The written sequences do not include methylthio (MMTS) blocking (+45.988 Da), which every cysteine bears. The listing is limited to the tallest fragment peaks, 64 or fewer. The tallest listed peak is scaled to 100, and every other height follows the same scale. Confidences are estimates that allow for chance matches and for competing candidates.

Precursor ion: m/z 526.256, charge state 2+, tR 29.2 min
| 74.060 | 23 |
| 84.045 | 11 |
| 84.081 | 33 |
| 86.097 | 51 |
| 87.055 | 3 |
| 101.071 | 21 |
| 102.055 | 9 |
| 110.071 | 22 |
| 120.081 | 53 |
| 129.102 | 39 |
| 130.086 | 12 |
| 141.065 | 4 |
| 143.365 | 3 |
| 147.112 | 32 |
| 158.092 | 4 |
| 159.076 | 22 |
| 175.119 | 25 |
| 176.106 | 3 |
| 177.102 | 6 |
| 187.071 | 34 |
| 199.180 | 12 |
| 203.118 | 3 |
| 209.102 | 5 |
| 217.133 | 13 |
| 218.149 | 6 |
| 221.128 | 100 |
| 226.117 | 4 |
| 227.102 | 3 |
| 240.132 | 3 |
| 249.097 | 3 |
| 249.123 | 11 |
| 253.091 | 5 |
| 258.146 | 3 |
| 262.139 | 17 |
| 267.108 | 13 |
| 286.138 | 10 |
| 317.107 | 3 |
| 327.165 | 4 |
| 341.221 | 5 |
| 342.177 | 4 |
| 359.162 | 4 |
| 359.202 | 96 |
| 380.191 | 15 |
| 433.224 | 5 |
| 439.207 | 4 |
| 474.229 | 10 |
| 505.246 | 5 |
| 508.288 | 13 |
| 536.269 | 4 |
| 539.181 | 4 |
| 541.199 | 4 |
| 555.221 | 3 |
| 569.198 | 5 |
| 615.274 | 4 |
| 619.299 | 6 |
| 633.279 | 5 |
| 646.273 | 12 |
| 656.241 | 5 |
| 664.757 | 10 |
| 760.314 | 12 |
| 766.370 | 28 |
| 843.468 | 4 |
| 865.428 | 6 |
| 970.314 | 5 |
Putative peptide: GEVFNKDDK (secure, 99%)
Modifications: none
Formula: C45H70N12O17
Calculated monoisotopic mass: 1050.4982 Da
Intensity explained: 35%
Cleavages seen: 5 of 8
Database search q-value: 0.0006
Protein match: Oxysterol-binding protein homolog 1 (SWH1, P35845)
Location: 1013-1021
Observed mass: 1050.497 Da
Order taken from the database: G1-E2, N5-D7
Fragment assignments: 84.045 is E-H2O immonium, 84.081 is K-NH3 immonium, 87.055 is N immonium, 102.055 is E immonium, 120.081 is F immonium, 129.102 is y1-H2O, 130.086 is y1-NH3, 147.112 is y1, 159.076 is a2, 187.071 is b2, 258.146 is a3, 262.139 is y2, 286.138 is b3, 433.224 is y7 2+, 619.299 is y5, 766.370 is y6

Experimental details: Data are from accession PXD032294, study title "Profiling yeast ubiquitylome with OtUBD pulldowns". Derived from Saccharomyces cerevisiae. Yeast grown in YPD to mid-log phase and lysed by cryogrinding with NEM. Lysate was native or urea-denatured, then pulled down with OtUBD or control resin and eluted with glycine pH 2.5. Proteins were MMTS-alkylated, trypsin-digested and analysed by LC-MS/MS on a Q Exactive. Digestion: trypsin. MS/MS acquired on Q Exactive.